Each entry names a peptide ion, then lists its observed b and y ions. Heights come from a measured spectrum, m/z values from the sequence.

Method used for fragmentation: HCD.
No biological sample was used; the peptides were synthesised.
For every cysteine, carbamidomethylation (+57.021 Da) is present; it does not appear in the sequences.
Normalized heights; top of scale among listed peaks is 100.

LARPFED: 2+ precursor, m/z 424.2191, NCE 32
134.045[100] [y_1] 185.128[15] [b_2]
263.087[5] [y_2] 341.230[44] [b_3]
357.700[9] [b_6++] 438.282[6] [b_4]
507.209[9] [y_4] 585.351[81] [b_5]
663.310[42] [y_5] 714.393[50] [b_6]
734.347[100] [y_6]

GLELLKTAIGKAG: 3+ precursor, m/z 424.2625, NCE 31
147.076[27] [y_2] 171.113[100] [b_2]
223.142[8] [y_5++] 275.171[28] [y_3]
300.155[31] [b_3] 332.193[93] [y_4]
373.232[40] [y_8++] 413.239[8] [b_4]
429.774[24] [y_9++] 445.277[47] [y_5]
486.316[33] [y_10++] 516.314[38] [y_6]
526.324[13] [b_5] 550.837[59] [y_11++]
617.362[75] [y_7] 745.457[49] [y_8]
755.466[6] [b_7] 826.503[15] [b_8]
858.541[19] [y_9]

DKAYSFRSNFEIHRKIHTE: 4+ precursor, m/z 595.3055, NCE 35
148.060[100] [y_1] 244.129[23] [b_2]
249.108[53] [y_2] 315.166[16] [b_3]
357.174[4] [b_9+++] 386.167[15] [y_3]
460.757[5] [y_7++] 478.230[3] [b_4]
517.299[12] [y_8++] 556.297[5] [y_13+++]
605.320[5] [y_14+++] 627.324[7] [b_15+++]
634.331[22] [y_15+++] 655.354[5] [y_10++]
688.685[48] [y_16+++] 710.705[4] [b_17+++]
712.376[99] [y_11++] 744.387[7] [b_18+++]